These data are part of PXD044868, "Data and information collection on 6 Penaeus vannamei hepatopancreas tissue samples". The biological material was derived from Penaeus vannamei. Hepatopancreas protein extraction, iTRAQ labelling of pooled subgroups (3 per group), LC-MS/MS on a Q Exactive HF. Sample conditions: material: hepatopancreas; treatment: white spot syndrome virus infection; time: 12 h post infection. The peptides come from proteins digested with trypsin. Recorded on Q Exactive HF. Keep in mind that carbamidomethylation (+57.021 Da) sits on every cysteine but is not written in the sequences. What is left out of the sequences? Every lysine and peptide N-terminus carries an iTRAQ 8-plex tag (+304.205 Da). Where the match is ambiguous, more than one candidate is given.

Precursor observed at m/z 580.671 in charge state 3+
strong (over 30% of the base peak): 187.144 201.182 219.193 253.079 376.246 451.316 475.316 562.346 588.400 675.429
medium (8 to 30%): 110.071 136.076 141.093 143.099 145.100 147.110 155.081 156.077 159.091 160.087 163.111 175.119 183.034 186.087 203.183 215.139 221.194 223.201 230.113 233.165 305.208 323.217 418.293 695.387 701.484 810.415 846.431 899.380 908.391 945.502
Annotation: 451.316 [y1 +K] | 695.387 [y3 +DE] | 810.415 [y4 +D] | 376.246 [b1 +A] | 475.316 [b2 +V] | 588.400 [b3 +L] | 701.484 [b4 +L] | 562.346 [y2-H2O]
Best match: AVLLTQDDEK
Assignment confidence: firm
Could also be: none
Calculated mass: 1738.9926 Da | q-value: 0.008 | From protein: VWFA domain-containing protein (C7M84_014810, A0A3R7LXG5) | Location: 515-524 | Species: Penaeus vannamei | Observed mass: 1738.991 Da | Residues the ladder does not order: T5-Q6, D8-E9